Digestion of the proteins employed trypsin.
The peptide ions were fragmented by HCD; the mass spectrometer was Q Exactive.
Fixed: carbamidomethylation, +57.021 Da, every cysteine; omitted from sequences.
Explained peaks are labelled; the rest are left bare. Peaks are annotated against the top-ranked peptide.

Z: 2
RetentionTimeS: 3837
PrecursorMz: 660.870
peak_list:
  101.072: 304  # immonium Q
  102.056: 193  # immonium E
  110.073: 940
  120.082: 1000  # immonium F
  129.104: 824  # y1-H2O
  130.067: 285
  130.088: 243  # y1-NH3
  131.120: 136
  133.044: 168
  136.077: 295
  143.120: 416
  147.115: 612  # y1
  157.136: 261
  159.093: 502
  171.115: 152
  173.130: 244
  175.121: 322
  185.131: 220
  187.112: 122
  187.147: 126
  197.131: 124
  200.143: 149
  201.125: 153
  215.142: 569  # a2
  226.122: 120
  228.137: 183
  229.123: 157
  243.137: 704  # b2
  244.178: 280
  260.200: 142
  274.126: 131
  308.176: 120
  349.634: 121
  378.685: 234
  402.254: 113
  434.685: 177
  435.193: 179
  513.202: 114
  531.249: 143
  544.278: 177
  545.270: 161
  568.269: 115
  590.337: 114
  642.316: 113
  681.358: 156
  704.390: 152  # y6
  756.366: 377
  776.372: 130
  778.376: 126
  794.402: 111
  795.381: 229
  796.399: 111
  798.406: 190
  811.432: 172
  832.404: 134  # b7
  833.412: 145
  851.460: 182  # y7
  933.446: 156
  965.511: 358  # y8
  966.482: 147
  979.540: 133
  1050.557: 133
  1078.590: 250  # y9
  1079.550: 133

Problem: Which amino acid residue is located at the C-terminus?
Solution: K, that is, lysine.

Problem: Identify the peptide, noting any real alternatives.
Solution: LEINFNTLQTK
Confidence: near certain

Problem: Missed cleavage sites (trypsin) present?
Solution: There are none.

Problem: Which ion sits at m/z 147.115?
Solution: The annotation at m/z 147.115 is y1, which stands for the last residue (K), charge 1+.